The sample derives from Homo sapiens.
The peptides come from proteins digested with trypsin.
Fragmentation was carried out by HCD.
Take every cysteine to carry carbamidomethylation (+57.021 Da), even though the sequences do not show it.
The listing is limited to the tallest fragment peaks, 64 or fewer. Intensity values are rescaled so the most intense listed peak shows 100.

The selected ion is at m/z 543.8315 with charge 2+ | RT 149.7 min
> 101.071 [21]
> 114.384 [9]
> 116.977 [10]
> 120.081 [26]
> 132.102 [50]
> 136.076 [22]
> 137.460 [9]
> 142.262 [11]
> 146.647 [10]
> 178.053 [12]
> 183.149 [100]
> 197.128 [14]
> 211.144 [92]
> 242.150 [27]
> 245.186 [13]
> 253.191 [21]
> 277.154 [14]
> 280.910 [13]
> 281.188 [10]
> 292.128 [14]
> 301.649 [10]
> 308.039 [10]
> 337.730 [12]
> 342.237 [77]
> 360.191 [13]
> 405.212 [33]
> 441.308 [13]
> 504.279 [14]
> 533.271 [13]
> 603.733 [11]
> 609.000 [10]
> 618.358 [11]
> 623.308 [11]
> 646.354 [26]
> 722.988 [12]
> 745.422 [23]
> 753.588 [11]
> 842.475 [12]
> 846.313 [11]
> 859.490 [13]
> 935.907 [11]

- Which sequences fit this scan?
  GALQYLVPIL
Assignment confidence: 98%

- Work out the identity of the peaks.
  y3 at 342.237 | y1 at 132.102 | internal LQY at 405.212 | b3 at 242.150 | b6 at 646.354 | b7 at 745.422 | Y immonium at 136.076 | a2 at 101.071 | internal QYLV at 504.279 | y4 at 441.308 | y2 at 245.186 | b5 at 533.271 | b8 at 842.475 | a6 at 618.358

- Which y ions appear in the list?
  y1, y2, y3 and y4.